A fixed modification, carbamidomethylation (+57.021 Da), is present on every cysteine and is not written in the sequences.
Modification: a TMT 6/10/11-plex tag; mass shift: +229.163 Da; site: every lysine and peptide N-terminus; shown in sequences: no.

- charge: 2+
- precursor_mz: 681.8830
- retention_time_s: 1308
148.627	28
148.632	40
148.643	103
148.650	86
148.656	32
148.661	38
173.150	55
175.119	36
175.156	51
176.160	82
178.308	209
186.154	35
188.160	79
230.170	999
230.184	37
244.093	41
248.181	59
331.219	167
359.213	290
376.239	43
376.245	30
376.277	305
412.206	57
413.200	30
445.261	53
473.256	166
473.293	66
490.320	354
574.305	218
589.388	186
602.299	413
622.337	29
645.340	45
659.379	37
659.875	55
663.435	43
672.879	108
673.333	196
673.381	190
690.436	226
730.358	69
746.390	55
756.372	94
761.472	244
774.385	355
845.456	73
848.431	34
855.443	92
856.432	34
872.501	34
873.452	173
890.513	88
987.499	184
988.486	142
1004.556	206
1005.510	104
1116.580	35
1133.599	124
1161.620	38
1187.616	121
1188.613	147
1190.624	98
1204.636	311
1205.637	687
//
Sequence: ENEATVNK (confident)
Modifications: only the fixed ones | Chemical formula: C52[13C]8H101N13[15N]2O20 | Calculated monoisotopic mass: 1361.7556 Da | Precursor error: -3.1 ppm | Explained intensity: 62% | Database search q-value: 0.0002
Labelled peaks:
m/z 230.170: intact tag
m/z 244.093: int NE
m/z 331.219: a(1)
m/z 359.213: b(1)
m/z 376.277: y(1)
m/z 445.261: a(2)
m/z 473.256: b(2)
m/z 473.293: y(2)-NH3
m/z 490.320: y(2)
m/z 574.305: a(3)
m/z 589.388: y(3)
m/z 602.299: b(3)
m/z 645.340: a(4)
m/z 672.879: p-H2O 2+
m/z 673.333: b(4)
m/z 690.436: y(4)
m/z 746.390: a(5)
m/z 756.372: b(5)-H2O
m/z 761.472: y(5)
m/z 774.385: b(5)
m/z 845.456: a(6)
m/z 855.443: b(6)-H2O
m/z 856.432: b(6)-NH3
m/z 872.501: y(6)-H2O
m/z 873.452: b(6)
m/z 890.513: y(6)
m/z 987.499: b(7)
m/z 1004.556: y(7)

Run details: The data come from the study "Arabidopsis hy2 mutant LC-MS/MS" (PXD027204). Organism: Arabidopsis thaliana. Sample conditions: strain: Col-4; material: seedlings; genotype: wild type; medium: half-strength Murashige and Skoog, 1% sucrose, agar; fraction: 5. The protein sample was treated with trypsin for digestion. Fragmentation by HCD; spectra measured on Orbitrap Fusion Lumos.